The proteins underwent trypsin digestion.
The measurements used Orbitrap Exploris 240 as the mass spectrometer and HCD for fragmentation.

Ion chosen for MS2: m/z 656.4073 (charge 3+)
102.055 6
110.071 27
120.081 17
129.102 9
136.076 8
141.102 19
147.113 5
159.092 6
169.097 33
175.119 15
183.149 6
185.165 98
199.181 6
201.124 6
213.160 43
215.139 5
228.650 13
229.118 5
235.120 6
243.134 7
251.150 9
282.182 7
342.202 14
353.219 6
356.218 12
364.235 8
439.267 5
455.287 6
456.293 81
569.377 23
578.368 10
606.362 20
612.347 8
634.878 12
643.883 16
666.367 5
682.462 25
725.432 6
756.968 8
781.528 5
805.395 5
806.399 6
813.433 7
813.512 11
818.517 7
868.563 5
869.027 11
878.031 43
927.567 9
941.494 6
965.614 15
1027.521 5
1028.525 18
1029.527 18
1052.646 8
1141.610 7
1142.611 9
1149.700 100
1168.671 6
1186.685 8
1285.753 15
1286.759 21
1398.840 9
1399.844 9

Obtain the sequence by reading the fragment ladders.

The 3+ precursor ion, m/z 656.4073, has neutral mass 1966.200 Da.

y series from the C-terminal end, starting value H2O + H+ (19.018):
y1 175.119: +156.101 = R
y 456.293: +281.174 = a gap that this step does not resolve
y 569.377: +113.084 = L/I
y 682.462: +113.085 = L/I
y 781.528: +99.066 = V
y 868.563: +87.035 = S
y 965.614: +97.051 = P
y 1052.646: +87.032 = S
y 1149.700: +97.054 = P
y 1286.759: +137.059 = H
y 1399.844: +113.085 = L/I
Between the last y ion and the whole peptide (MH+): 567.36 = a gap that this step does not resolve

b ladder, read from the N-terminal end, beginning with a proton (1.007):
b2 213.160: +212.153 = a gap (could be L/I + V, in either order)
b3 342.202: +129.042 = E
b4 455.287: +113.085 = L/I
b 818.517: +363.230 = a gap that this step does not resolve
b 1186.685: +368.168 = a gap that this step does not resolve
b 1285.753: +99.068 = V
b 1398.840: +113.087 = L/I

Across the two ladders, b 455.287 to the complement of y 1399.844: 113.08 = L/I

The steps fix (212.153 Da)ELLLHPSPSVLL(281.174 Da)R, where a mass stands for residues that they leave open. L is written for L/I.

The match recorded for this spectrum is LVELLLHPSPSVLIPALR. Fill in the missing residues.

212.153: LV, 212.152 by calculation
281.174: PAL, 281.174 by calculation
Total: 1966.198 Da calculated, 1966.200 Da from the precursor.

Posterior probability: 99%
Interpreted peaks:
- y1, 175.119
- y4, 456.293
- y4^2, 228.650
- y5, 569.377
- y6, 682.462
- y7, 781.528
- y8, 868.563
- y9, 965.614
- y10, 1052.646
- y11, 1149.700
- y12, 1286.759
- y12^2, 643.883
- y13, 1399.844
- y14^2, 756.968
- y15^2, 813.512
- y16^2, 878.031
- y17^2, 927.567
- b2, 213.160
- b3, 342.202
- b4, 455.287
- b7, 818.517
- b11, 1186.685
- b12, 1285.753
- b13, 1398.840
- y4-17, 439.267
- y12-18^2, 634.878
- y16-18^2, 869.027
- b11-18, 1168.671
- a2, 185.165
- internal-PA-28, 141.102
- internal-PA, 169.097
- internal-VE-28, 201.124
- internal-EL-28, 215.139
- internal-VE, 229.118
- internal-HP, 235.120
- internal-EL, 243.134
- internal-LH, 251.150
- internal-IPA, 282.182
- internal-ELL, 356.218
- internal-LLH, 364.235
- imm E, 102.055
- imm H, 110.071